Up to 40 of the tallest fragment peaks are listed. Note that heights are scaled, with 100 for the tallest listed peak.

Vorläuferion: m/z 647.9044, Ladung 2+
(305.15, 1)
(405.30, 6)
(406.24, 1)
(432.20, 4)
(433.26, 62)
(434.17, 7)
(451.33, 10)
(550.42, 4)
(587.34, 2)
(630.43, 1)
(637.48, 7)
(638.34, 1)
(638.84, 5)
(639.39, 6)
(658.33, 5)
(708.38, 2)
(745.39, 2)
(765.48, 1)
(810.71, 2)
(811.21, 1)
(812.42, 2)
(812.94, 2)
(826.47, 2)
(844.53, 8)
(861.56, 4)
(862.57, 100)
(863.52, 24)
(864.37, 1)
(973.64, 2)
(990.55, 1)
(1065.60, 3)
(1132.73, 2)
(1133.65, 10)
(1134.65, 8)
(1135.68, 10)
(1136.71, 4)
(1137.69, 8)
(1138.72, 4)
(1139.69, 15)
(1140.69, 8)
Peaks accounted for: 451.33 y(1) +K(tmtpro), 550.42 y(2) +V, 637.48 y(3) +S, 708.38 y(4) +A, 862.57 y(6) +PG, 433.26 b(1) +(tmtpro)-Q, 587.34 b(3) +PG, 658.33 b(4) +A, 745.39 b(5) +S, 826.47 b(6)-H2O, 405.30 a(1), 638.84 p-H2O++, 434.17 b(1) M+1, 638.34 y(3) M+1, 863.52 y(6) M+1
Candidate peptides: {"(tmtpro)-QPGASVK(tmtpro)": 0.99}
Theoretical neutral mass: 1293.7902 Da | Mass error: +3.1 ppm | Matched intensity: 69% | Cleavages seen: 5 of 6 | Order not shown by the fragments: P2-G3

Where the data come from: Biological source: Macaca mulatta. Experimental condition: run type: fraction series; material: seminal fluid; mixed conditions: pre-THC, moderate THC, heavy THC and post-discontinuation samples plus pooled reference. Digestion of the proteins employed trypsin. Run on Orbitrap Fusion. Low-resolution MS/MS; allow 0.5 m/z on fragment masses.